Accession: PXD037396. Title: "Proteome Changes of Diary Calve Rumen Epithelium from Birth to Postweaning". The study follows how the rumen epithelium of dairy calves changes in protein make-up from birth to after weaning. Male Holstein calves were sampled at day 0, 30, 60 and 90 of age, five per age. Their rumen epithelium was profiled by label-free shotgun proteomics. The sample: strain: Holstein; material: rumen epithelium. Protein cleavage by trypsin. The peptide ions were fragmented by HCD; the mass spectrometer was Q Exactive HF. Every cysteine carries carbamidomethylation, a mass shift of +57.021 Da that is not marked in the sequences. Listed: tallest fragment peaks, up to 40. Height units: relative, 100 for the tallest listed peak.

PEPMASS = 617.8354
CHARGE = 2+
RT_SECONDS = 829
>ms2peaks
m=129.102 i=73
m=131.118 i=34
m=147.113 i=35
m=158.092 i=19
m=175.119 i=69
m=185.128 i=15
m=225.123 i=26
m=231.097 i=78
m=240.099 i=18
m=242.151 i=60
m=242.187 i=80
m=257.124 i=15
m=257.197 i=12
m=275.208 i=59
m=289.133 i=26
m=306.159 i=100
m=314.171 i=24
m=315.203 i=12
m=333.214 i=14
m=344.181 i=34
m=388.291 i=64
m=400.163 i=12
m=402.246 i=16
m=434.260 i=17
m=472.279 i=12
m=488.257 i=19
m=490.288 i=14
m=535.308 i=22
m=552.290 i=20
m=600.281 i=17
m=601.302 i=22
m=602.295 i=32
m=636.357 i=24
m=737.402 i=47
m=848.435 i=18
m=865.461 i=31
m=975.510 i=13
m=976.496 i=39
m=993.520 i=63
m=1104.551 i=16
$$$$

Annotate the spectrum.
147.113 [y(1)], 333.214 [y(3)], 434.260 [y(4)], 535.308 [y(5)], 636.357 [y(6)], 737.402 [y(7)], 865.461 [y(8)], 993.520 [y(9)], 242.151 [b(2)], 129.102 [y(1)-18], 315.203 [y(3)-18], 848.435 [y(8)-17], 975.510 [y(9)-18], 976.496 [y(9)-17], 488.257 [y(9)-18^2], 1104.551 [y(10)-17], 552.290 [y(10)-18^2], 225.123 [b(2)-17]

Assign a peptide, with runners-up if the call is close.
LQQQTTTTSVK (99%)

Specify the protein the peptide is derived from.
KRT4 protein (KRT4, A4IFP2), residues 182 to 192.

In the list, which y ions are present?
y1, y3, y4, y5, y6, y7, y8 and y9.